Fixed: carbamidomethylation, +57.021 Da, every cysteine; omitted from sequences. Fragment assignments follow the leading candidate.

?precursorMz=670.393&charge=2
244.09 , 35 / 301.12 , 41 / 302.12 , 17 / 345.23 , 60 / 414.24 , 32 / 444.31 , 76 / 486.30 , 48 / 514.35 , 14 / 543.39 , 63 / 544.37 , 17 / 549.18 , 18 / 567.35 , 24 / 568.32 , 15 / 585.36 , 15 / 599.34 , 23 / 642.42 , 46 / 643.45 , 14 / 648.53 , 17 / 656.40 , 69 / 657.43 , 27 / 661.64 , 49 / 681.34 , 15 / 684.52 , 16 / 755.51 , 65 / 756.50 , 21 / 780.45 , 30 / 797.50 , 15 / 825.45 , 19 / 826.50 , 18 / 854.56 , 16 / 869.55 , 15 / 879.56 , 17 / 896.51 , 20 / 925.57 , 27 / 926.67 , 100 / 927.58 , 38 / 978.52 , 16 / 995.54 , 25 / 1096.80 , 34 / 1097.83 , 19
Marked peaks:
b2	244.09
b3	301.12
y3	345.23
b4	414.24
y4	444.31
y5	543.39
y5 13C	544.37
y11++	549.18
b6-H2O	567.35
b6	585.36
y6	642.42
y6 13C	643.45
parent-H2O++	661.64
b7-NH3	681.34
y7	755.51
y7 13C	756.50
b8-NH3	780.45
b8	797.50
y8	869.55
b9-NH3	879.56
b9	896.51
y9	926.67
y9 13C	927.58
b10-NH3	978.52
b10	995.54
y11	1096.80
y11 13C	1097.83
Candidate: NEGLGNLVVVGIR
Confidence: confident
Mods: none
Formula: C58H102N18O18
Matched intensity: 74%
Bonds covered: 9 of 12
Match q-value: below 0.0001
From protein: Bifunctional protein PyrR (pyrR, U1F354)
Position in protein: 31-43
Protein's organism: Cutibacterium granulosum

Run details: Sample organism: Cutibacterium granulosum DSM 20700. Proteins were subjected to digestion with trypsin. The mass spectrometer used was Orbitrap Fusion Lumos, with CID as the fragmentation method. MS2 resolution: low (0.5 m/z tolerance).